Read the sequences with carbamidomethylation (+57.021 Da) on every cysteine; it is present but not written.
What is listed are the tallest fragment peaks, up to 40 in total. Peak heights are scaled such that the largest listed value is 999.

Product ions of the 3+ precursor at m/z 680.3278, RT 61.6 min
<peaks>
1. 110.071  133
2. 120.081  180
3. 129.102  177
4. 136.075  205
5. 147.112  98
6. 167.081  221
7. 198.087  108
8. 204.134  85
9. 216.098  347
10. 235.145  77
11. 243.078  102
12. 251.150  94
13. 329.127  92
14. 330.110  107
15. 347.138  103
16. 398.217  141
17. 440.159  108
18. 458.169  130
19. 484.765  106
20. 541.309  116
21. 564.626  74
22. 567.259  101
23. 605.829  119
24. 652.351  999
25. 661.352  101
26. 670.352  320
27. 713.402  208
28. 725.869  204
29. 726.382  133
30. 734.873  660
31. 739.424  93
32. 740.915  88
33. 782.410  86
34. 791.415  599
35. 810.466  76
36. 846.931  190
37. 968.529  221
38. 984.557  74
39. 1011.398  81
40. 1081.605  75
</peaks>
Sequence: (pyro)-QMSQLEEELGTAHRELGK (confidence 90%)
Modifications: cyclisation to pyroglutamate on the N-terminus
Precursor error: -8.5 ppm
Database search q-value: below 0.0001
Annotation: 110.071 (immonium H), 129.102 (y1-18), 147.112 (y1), 198.087 (int. SQ-18), 204.134 (y2), 216.098 (int. SQ), 243.078 (b2), 329.127 (int. MSQ-18), 330.110 (b3), 347.138 (int. MSQ), 440.159 (b4-18), 458.169 (b4), 484.765 (y9(2+)), 541.309 (y10(2+)), 605.829 (y11(2+)), 661.352 (y12-18(2+)), 670.352 (y12(2+)), 725.869 (y13-18(2+)), 734.873 (y13(2+)), 739.424 (y6), 782.410 (y14-18(2+)), 791.415 (y14(2+)), 810.466 (y7), 846.931 (y15-17(2+)), 968.529 (y9), 1081.605 (y10)

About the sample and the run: Species listed for the study: Homo sapiens and Mus musculus. The sample: strain: C57BL/6; material: cerebellum; genotype: wild type; extract: whole tissue lysate (8 M urea); method: Orbitrap Exploris 480. For digestion, trypsin was used. Fragmentation mode: HCD.